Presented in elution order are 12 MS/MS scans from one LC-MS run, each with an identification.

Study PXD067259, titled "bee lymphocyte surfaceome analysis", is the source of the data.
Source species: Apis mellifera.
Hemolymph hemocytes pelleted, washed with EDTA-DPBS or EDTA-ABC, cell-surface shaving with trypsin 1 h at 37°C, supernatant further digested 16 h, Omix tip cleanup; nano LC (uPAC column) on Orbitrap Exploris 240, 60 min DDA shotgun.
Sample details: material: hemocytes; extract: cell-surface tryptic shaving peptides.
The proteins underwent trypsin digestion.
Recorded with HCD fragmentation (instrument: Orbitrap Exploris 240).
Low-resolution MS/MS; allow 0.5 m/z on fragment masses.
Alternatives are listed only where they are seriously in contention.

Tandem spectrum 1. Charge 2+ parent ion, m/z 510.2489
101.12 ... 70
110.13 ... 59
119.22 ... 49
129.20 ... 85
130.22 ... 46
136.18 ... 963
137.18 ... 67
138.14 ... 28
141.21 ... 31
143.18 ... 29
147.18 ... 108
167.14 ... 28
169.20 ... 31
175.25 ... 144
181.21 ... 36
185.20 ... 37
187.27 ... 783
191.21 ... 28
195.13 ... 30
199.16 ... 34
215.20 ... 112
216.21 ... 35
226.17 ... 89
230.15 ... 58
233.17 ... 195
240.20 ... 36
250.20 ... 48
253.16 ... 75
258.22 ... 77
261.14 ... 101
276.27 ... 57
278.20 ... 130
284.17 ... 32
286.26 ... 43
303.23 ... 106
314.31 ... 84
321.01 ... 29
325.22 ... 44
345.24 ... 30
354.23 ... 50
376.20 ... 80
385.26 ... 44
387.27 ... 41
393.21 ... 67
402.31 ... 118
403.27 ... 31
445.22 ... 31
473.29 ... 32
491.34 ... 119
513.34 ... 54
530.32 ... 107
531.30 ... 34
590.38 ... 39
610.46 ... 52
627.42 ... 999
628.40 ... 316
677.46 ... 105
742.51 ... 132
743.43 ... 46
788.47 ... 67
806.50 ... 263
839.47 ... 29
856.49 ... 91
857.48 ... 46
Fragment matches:
175.25: y1 +R
303.23: y2 +Q
402.31: y3 +V
530.32: y4 +Q
627.42: y5 +P
314.31: y5(2+)
742.51: y6 +D
856.49: y7 +N
278.20: b2 +YN
393.21: b3 +D
286.26: y2-NH3
385.26: y3-NH3
513.34: y4-NH3
610.46: y5-NH3
839.47: y7-NH3
261.14: b2-NH3
376.20: b3-NH3
473.29: b4-NH3
250.20: a2
403.27: y3+i
531.30: y4+i
628.40: y5+i
743.43: y6+i
857.48: y7+i
Proposed sequence: YNDPQVQR
ID confidence: high, 99%

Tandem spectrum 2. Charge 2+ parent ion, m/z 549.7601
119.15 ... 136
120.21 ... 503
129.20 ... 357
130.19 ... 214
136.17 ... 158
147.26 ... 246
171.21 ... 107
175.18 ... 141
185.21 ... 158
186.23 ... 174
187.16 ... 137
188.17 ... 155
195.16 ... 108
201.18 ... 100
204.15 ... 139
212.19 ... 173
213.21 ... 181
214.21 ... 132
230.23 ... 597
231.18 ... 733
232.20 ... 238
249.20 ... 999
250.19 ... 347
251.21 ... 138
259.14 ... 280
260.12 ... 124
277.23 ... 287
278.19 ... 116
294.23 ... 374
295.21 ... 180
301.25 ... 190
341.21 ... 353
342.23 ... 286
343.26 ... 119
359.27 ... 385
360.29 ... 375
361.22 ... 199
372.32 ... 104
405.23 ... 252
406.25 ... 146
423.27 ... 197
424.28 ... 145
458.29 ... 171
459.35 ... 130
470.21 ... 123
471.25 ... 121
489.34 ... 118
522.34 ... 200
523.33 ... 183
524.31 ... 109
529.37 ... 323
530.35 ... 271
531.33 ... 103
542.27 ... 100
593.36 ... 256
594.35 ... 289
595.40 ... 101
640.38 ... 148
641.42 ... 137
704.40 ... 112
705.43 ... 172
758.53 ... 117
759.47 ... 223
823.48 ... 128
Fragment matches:
147.26: y1 +K
294.23: y2 +M[Oxidation]
423.27: y3 +E
522.34: y4 +V
593.36: y5 +A
277.23: b2 +EF
129.20: y1-H2O
405.23: y3-H2O
704.40: y6-NH3
259.14: b2-H2O
249.20: a2
120.21: Imm-F
Proposed sequence: EFTQAVEM[Oxidation]K
ID confidence: high, 99%

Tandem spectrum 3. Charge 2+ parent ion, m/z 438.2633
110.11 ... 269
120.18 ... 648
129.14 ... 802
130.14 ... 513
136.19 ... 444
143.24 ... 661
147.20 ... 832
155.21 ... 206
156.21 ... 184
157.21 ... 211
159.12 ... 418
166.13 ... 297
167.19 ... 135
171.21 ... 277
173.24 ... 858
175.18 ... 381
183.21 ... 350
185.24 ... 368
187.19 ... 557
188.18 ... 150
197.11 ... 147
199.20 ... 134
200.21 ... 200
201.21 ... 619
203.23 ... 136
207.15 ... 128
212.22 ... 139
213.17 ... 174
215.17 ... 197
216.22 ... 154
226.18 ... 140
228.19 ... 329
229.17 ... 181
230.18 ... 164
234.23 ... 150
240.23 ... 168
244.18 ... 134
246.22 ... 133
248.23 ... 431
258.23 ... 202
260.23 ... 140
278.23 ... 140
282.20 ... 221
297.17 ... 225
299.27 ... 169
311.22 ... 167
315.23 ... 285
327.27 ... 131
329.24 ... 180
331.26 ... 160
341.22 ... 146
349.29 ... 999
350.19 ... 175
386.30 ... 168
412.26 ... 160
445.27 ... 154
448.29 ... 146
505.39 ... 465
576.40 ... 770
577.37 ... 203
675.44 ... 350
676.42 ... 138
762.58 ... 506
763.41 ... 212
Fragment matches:
147.20: y1 +K
248.23: y2 +T
349.29: y3 +T
448.29: y4 +V
505.39: y5 +G
576.40: y6 +A
675.44: y7 +V
762.58: y8 +S
201.21: b2 +IS
129.14: y1-H2O
331.26: y3-H2O
183.21: b2-H2O
282.20: b3-H2O
173.24: a2
350.19: y3+i
577.37: y6+i
676.42: y7+i
763.41: y8+i
Proposed sequence: ISVAGVTTK
ID confidence: high, 99%

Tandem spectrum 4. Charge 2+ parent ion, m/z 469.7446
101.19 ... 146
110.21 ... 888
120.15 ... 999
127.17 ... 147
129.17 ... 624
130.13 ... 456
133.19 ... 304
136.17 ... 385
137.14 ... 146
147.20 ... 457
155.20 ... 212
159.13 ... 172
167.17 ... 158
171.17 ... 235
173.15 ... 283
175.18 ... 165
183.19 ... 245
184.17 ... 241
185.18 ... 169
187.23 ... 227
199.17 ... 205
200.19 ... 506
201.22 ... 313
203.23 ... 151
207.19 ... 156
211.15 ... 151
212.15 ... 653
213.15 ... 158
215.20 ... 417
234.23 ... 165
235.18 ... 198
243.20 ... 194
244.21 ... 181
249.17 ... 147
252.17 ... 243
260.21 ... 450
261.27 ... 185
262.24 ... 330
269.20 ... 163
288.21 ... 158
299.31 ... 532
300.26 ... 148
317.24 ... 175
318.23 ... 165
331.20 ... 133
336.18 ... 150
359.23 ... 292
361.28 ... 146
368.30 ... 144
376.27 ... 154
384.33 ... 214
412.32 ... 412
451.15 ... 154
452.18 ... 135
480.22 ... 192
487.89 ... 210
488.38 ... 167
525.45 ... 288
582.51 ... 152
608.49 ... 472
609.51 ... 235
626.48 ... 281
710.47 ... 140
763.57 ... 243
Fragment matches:
147.20: y1 +K
262.24: y2 +D
361.28: y3 +V
243.20: b2 +IE
129.17: y1-H2O
215.20: a2
120.15: Imm-F
Proposed sequence: IESFTVDK
ID confidence: fairly high, 90%

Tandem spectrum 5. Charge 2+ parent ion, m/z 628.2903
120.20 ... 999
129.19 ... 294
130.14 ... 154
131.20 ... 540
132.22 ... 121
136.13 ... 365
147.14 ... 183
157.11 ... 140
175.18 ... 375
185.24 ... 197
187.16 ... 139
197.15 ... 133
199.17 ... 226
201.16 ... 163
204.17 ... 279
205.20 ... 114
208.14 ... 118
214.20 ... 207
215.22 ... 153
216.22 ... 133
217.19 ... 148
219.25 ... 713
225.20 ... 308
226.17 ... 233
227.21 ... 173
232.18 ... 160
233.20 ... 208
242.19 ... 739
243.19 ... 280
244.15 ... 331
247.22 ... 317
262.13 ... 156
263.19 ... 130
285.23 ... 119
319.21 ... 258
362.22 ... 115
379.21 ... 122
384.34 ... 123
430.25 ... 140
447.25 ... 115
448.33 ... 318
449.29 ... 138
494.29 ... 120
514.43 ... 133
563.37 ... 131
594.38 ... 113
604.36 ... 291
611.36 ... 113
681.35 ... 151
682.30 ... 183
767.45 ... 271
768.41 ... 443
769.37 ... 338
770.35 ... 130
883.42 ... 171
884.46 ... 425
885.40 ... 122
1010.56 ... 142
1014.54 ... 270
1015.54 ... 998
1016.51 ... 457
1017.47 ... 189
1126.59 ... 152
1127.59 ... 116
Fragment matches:
175.18: y1 +R
232.18: y2 +G
379.21: y3 +F
594.38: y5 +TN
681.35: y6 +S
768.41: y7 +S
883.42: y8 +D
1014.54: y9 +M
242.19: b2 +IQ
157.11: y1-H2O
362.22: y3-NH3
225.20: b2-NH3
214.20: a2 or y2-H2O
120.20: Imm-F
Proposed sequence: IQMDSSTNFGR
ID confidence: high, 99%

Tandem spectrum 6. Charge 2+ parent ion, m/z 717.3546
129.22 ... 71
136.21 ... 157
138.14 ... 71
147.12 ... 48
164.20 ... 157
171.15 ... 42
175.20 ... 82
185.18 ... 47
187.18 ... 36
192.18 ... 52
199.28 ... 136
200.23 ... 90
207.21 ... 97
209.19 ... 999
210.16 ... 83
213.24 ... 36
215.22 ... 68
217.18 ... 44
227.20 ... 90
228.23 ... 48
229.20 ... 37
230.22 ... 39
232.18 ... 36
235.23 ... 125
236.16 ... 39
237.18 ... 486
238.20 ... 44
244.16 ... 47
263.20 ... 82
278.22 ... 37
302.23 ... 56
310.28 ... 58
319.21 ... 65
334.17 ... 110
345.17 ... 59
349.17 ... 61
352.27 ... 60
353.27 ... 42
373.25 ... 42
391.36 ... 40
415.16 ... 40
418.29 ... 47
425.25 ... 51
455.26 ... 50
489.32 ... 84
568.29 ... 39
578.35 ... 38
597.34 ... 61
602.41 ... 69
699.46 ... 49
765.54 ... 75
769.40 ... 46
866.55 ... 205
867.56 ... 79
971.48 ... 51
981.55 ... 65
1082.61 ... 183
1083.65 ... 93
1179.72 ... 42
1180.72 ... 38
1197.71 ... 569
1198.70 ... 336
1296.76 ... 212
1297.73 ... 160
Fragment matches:
175.20: y1 +R
232.18: y2 +G
319.21: y3 +S
418.29: y4 +V
489.32: y5 +A
602.41: y6 +L
765.54: y7 +Y
866.55: y8 +T
981.55: y9 +D
1082.61: y10 +T
1197.71: y11 +D
1296.76: y12 +V
237.18: b2 +HV
352.27: b3 +D
568.29: b5 +TD
215.22: y2-NH3
302.23: y3-NH3
1179.72: y11-H2O
334.17: b3-H2O
209.19: a2
425.25: a4
136.21: Imm-Y
867.56: y8+i
1083.65: y10+i
1180.72: y11-H2O+i
1198.70: y11+i
1297.73: y12+i
Proposed sequence: HVDTDTYLAVSGR
ID confidence: high, 99%

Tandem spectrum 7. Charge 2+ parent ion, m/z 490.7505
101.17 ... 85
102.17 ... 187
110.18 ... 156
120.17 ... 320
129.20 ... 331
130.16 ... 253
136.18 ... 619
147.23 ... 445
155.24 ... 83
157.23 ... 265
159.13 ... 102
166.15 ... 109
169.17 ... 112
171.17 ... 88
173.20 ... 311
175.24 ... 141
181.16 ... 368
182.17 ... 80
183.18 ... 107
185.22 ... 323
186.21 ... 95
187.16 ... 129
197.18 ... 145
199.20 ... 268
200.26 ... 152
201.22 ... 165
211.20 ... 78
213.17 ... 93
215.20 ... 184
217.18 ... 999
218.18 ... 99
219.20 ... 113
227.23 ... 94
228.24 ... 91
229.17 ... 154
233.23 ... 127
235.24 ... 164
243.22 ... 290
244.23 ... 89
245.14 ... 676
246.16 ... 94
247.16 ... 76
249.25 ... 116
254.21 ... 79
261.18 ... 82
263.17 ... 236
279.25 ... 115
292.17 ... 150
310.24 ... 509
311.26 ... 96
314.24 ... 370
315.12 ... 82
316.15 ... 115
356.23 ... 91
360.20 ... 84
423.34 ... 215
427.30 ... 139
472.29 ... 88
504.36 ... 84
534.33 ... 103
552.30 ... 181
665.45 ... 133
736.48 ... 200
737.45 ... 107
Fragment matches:
147.23: y1 +K
310.24: y2 +Y
423.34: y3 +L
552.30: y4 +E
665.45: y5 +I
736.48: y6 +A
245.14: b2 +DE
316.15: b3 +A
129.20: y1-H2O
534.33: y4-H2O
217.18: a2
136.18: Imm-Y
737.45: y6+i
Proposed sequence: DEAIELYK
ID confidence: high, 99%

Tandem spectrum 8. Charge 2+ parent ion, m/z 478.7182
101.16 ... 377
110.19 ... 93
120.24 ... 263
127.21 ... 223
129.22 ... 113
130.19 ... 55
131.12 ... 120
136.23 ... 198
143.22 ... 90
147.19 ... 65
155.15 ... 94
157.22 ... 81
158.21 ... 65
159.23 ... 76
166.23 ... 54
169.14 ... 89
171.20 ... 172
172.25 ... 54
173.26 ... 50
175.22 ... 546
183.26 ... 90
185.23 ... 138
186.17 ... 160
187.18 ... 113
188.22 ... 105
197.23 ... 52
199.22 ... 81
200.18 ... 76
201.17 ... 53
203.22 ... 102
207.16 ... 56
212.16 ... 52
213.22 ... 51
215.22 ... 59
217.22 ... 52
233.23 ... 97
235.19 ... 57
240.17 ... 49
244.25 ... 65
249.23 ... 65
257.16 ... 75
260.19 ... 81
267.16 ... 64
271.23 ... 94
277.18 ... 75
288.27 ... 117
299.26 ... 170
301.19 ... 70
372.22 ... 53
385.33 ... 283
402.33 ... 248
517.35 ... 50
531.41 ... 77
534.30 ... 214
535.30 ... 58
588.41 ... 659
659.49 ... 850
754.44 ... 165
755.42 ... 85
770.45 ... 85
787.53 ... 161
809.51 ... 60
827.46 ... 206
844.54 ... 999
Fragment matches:
534.30: y4
754.44: y6 +GY
203.22: b2 +AM
260.19: b3 +G
157.22: y1-H2O
517.35: y4-NH3
185.23: b2-H2O
175.22: y1 or a2
120.24: Imm-F
136.23: Imm-Y
535.30: y4+i
755.42: y6+i
Proposed sequence: AMGYPFDR
ID confidence: fairly high, 85%

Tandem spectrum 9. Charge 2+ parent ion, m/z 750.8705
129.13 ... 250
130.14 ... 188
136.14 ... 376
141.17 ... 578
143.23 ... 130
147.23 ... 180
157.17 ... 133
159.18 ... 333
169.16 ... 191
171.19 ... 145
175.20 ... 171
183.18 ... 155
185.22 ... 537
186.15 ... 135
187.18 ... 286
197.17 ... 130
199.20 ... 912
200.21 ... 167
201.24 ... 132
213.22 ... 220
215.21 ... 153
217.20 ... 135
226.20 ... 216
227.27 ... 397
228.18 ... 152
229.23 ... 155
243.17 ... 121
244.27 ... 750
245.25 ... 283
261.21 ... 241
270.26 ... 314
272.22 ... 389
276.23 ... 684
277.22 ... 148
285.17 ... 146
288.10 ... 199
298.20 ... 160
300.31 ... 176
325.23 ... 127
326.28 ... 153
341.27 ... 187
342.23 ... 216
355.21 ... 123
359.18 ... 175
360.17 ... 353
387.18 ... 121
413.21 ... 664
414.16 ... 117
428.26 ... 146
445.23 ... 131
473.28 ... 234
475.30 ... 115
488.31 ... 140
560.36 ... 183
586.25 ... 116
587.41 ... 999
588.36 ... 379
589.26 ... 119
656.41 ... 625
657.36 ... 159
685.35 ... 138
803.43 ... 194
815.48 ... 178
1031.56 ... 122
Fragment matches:
175.20: y1 +R
276.23: y2 +T
815.48: y7
300.31: b2 +LW
157.17: y1-H2O
473.28: y4-NH3
272.22: a2
387.18: a3
587.41: y5 or b5
685.35: y6-NH3 or y12-H2O(2+)
159.18: Imm-W
Proposed sequence: LWDDGVIDPVDTR
ID confidence: fairly high, 90%

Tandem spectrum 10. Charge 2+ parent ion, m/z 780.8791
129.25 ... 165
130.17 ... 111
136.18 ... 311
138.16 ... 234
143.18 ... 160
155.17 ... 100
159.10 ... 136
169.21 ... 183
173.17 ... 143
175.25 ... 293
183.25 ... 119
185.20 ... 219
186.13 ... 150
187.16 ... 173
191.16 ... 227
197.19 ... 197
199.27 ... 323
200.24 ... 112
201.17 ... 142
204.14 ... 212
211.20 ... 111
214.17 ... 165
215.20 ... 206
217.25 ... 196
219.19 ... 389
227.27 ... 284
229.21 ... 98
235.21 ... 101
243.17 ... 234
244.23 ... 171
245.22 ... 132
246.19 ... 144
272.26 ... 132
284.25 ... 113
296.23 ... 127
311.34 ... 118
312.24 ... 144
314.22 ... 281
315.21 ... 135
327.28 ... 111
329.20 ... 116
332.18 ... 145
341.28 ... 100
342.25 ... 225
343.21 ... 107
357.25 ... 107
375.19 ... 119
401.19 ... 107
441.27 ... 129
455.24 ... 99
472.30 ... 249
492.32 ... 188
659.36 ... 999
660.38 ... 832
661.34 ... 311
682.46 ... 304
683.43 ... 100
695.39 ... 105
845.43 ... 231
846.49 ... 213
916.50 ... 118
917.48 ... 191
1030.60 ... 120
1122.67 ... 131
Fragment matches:
175.25: y1 +R
659.36: y6
845.43: y8 +AD
916.50: y9 +A
219.19: b2 +SM
332.18: b3 +L
272.26: y2-NH3
342.25: y3-H2O
201.17: b2-H2O
314.22: b3-H2O
191.16: a2
Proposed sequence: SMLEALAADPAMANR
ID confidence: fairly high, 90%

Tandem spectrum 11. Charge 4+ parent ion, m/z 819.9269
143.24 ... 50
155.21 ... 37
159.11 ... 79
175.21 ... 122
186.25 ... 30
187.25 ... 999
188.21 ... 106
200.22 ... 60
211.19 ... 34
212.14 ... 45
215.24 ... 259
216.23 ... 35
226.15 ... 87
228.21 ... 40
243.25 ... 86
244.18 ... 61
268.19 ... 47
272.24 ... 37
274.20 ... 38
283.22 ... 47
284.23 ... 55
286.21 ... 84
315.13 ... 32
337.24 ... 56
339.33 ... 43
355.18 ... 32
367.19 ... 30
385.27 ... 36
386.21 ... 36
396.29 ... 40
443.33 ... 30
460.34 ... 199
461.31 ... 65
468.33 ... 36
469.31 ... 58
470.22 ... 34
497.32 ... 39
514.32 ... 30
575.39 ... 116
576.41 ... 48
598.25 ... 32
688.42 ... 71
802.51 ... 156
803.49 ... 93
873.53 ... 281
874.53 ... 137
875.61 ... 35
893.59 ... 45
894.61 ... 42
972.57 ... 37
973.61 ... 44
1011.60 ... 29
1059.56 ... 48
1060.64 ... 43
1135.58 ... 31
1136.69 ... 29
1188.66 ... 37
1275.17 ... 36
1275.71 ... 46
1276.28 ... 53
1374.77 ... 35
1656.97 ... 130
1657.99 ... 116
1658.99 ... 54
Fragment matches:
175.21: y1 +R
274.20: y2 +V
460.34: y3 +W
575.39: y4 +D
688.42: y5 +L
802.51: y6 +N
873.53: y7 +A
972.57: y8 +V
1059.56: y9 +S
1188.66: y10 +E
1374.77: y12 +GE
1656.97: y15 +PNA
1275.17: y24(2+)
215.24: b2 +TI
286.21: b3 +A
1011.60: b10
443.33: y3-NH3
268.19: b3-H2O
339.33: b4-H2O
468.33: b5-H2O
187.25: a2
159.11: Imm-W
461.31: y3+i
576.41: y4+i
803.49: y6+i
874.53: y7+i
1657.99: y15+i
Proposed sequence: TIAAENKPGETIGPLKPNAGEESVANLDWVR
ID confidence: high, 99%

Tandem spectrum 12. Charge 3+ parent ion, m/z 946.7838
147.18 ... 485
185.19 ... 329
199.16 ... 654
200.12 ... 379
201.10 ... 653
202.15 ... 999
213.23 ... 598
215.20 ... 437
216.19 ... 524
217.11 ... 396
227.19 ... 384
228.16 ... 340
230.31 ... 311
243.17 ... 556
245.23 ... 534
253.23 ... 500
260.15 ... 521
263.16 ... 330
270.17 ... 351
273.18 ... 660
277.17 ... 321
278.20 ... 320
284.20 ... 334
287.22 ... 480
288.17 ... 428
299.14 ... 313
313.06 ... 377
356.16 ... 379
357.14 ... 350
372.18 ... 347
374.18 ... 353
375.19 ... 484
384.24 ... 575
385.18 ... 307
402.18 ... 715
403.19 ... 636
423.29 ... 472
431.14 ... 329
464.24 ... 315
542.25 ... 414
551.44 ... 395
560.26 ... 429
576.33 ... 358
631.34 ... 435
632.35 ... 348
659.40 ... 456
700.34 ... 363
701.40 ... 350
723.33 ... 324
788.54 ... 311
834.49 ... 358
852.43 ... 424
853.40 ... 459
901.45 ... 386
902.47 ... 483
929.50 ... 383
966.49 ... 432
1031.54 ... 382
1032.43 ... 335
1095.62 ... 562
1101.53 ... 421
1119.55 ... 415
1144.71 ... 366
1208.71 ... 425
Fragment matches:
147.18: y1 +K
260.15: y2 +L
375.19: y3 +D
576.33: y5 +NS
723.33: y6 +M[Oxidation]
852.43: y7 +E
202.15: b3 +SGG
273.18: b4 +A
402.18: b5 +E
1119.55: b12
Proposed sequence: SGGAEPDAFEASISQALLELEM[Oxidation]NSDLK
ID confidence: fairly high, 90%